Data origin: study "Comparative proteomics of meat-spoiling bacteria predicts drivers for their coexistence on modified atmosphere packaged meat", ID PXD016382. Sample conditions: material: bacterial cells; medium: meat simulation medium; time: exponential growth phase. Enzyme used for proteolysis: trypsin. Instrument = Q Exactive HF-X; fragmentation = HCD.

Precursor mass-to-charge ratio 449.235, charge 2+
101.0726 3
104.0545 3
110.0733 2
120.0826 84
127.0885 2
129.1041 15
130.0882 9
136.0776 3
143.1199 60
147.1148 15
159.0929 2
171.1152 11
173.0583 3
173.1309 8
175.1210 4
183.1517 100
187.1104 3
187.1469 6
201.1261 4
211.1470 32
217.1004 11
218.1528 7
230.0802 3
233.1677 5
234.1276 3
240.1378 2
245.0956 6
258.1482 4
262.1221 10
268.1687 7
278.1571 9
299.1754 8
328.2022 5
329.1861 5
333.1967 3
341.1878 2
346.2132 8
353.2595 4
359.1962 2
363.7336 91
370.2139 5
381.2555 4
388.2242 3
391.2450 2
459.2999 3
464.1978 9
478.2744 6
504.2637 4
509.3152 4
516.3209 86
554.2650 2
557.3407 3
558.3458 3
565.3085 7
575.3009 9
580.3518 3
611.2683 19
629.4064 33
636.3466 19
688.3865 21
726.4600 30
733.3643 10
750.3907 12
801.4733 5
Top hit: FNASSLMK
Estimated probability: 99%
Chemical formula: C39H64N10O12S
Theoretical neutral mass: 896.4426 Da
Explained intensity: 24%
Cleavages seen: 7 of 7
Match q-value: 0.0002
Species: Carnobacterium maltaromaticum
Residues the ladder does not order: none
Fragment ions:
104.0545: immonium M
120.0826: immonium F
129.1041: y1-H2O
130.0882: y1-NH3
147.1148: y1
234.1276: a2
245.0956: b2-NH3
262.1221: b2
278.1571: y2
359.1962: int(ASSL)
391.2450: y3
478.2744: y4
565.3085: y5
636.3466: y6
733.3643: y7-NH3
750.3907: y7
Likely interfering peptide: GIPIGIQAK, charge 2, m/z 448.79; its peaks: b2 171.1152, y2 218.1528, b3 268.1687, y3 346.2132, b4 381.2555, y4 459.2999, y5 516.3209, y6 629.4064, y7 726.4600